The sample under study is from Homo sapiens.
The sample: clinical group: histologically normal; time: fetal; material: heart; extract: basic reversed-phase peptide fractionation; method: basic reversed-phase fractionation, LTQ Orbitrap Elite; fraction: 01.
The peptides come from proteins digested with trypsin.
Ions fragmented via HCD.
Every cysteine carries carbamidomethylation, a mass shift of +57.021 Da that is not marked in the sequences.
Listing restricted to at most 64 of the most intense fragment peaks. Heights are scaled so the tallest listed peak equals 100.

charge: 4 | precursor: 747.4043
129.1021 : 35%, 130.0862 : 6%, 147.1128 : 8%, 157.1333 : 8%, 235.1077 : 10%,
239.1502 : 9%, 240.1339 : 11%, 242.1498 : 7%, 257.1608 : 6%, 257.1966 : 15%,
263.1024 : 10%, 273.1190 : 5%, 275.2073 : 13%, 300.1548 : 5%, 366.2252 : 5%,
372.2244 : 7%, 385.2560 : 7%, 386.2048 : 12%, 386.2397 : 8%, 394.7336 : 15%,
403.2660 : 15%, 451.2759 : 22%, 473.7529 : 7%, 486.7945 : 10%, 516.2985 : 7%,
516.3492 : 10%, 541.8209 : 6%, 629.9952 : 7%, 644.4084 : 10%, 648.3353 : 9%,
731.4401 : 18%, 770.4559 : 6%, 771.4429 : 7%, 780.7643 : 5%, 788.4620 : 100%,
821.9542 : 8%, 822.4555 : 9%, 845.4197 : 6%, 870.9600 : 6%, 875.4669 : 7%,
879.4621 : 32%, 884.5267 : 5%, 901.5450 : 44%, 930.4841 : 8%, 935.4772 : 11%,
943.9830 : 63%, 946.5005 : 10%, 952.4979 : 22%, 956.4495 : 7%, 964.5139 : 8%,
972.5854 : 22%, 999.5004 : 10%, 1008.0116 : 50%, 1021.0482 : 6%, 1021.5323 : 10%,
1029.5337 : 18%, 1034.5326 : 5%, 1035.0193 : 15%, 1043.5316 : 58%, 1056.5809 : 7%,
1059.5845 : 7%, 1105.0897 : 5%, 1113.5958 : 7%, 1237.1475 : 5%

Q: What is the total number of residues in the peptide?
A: Residues: 26.

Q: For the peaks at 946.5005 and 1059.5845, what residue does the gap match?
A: The spacing of 113.0840 matches leucine or isoleucine (L/I), whose residue mass is 113.0841.

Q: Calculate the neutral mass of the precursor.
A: 2985.588 Da = 4 × (m/z − 1.00728).

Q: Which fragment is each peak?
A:
* 129.1021 = b2^2
* 130.0862 = y1-NH3
* 147.1128 = y1
* 235.1077 = internal DF-CO
* 242.1498 = internal QL
* 257.1608 = internal QK
* 257.1966 = b2
* 263.1024 = internal DF
* 273.1190 = internal GSQ
* 275.2073 = y2
* 366.2252 = y6^2
* 372.2244 = b3
* 385.2560 = y3-H2O
* 386.2048 = internal LGSQ
* 386.2397 = y3-NH3
* 394.7336 = y7^2
* 403.2660 = y3
* 451.2759 = y8^2
* 473.7529 = b8^2
* 486.7945 = y9^2
* 516.3492 = y4
* 541.8209 = y10-H2O^2
* 644.4084 = y5
* 648.3353 = b5
* 731.4401 = y6
* 770.4559 = y7-H2O
* 771.4429 = y7-NH3
* 788.4620 = y7
* 821.9542 = b14^2
* 822.4555 = b14^2+i
* 875.4669 = b7
* 879.4621 = b15^2
* 884.5267 = y8-NH3
* 901.5450 = y8
* 935.4772 = b16-NH3^2
* 943.9830 = b16^2
* 946.5005 = b8
* 964.5139 = y17^2
* 972.5854 = y9
* 999.5004 = b17-NH3^2
* 1008.0116 = b17^2
* 1021.0482 = y18^2
* 1034.5326 = b18-H2O^2
* 1035.0193 = b18-NH3^2
* 1043.5316 = b18^2
* 1056.5809 = y19^2
* 1059.5845 = b9
* 1105.0897 = y20-NH3^2
* 1113.5958 = y20^2

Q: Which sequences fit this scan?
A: KKDFELNALNARIEDEQALGSQLQKK
Match confidence: almost certain, 99%

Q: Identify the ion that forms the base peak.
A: The ion y7 accounts for m/z 788.4620: the last 7 residues (GSQLQKK), charge 1+.

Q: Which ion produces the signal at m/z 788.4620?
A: The ion observed at m/z 788.4620 is y7. It represents the last 7 residues (GSQLQKK), charge 1+.

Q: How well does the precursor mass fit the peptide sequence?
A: Theoretical m/z = 747.4044, thus error = -0.1 ppm.

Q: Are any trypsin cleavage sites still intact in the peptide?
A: 4, namely after K1, K2, R12 and K25.